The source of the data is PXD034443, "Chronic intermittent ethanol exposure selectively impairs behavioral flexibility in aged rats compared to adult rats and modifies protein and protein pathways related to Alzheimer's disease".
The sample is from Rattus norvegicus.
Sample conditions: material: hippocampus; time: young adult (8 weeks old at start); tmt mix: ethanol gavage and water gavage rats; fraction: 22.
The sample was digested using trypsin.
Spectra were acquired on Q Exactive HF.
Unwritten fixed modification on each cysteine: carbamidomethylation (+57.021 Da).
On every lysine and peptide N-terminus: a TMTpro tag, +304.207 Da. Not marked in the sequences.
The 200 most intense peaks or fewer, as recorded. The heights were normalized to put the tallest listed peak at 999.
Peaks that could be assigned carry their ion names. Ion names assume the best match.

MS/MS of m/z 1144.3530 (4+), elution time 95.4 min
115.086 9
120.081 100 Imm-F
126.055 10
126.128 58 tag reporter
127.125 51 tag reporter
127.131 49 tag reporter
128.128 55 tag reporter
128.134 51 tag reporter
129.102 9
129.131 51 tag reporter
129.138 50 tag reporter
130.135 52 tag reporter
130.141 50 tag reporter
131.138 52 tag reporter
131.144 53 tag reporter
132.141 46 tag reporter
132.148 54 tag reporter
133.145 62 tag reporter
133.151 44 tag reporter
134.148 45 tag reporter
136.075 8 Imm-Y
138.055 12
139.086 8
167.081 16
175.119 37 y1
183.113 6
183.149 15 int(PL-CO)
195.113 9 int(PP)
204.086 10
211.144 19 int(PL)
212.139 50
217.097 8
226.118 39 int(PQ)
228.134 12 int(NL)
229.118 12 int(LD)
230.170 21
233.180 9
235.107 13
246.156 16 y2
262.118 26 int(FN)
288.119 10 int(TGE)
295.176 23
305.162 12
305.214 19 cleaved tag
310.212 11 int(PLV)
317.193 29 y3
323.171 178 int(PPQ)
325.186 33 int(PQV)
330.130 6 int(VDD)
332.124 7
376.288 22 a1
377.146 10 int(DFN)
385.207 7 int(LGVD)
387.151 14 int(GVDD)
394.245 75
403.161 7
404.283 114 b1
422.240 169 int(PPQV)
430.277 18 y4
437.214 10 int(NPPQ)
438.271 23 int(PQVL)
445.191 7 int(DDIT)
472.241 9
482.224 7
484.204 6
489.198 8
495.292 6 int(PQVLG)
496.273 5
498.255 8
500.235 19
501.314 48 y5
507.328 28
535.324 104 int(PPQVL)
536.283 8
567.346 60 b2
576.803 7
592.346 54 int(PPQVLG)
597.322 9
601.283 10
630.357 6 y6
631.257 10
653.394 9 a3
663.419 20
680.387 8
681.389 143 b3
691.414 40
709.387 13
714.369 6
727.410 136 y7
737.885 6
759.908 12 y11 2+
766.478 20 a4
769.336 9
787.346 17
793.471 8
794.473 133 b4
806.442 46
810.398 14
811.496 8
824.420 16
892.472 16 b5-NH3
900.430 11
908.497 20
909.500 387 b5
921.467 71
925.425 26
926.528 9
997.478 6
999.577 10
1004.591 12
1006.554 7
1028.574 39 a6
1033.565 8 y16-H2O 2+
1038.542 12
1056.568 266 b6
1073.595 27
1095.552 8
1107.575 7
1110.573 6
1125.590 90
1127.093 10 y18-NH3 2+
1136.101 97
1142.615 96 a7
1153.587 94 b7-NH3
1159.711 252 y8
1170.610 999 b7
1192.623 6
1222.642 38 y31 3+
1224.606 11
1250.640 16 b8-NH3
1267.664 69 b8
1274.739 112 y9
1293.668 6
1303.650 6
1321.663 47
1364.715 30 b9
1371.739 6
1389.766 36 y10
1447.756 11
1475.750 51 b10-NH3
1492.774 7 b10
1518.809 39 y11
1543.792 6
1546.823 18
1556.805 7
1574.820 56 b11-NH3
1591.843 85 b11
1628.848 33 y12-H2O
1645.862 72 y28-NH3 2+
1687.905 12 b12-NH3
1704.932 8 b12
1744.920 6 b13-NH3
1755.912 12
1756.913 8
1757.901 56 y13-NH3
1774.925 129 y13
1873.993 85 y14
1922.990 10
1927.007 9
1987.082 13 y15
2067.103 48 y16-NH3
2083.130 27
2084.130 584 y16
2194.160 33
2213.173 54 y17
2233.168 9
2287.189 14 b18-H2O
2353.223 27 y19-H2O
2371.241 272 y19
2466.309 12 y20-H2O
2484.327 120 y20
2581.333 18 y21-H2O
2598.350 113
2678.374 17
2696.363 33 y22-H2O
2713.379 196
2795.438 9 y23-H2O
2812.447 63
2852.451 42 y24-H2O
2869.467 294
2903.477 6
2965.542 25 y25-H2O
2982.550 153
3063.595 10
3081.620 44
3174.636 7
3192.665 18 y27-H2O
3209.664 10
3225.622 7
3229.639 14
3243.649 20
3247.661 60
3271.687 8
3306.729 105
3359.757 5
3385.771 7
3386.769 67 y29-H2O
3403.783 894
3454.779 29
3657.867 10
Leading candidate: VYNLDFNPPQVLGVDDITGEPLVQQEDDKPEALAAR
Probability correct: 0.99
Mods: only the fixed ones
Monoisotopic mass: 4573.3837 Da
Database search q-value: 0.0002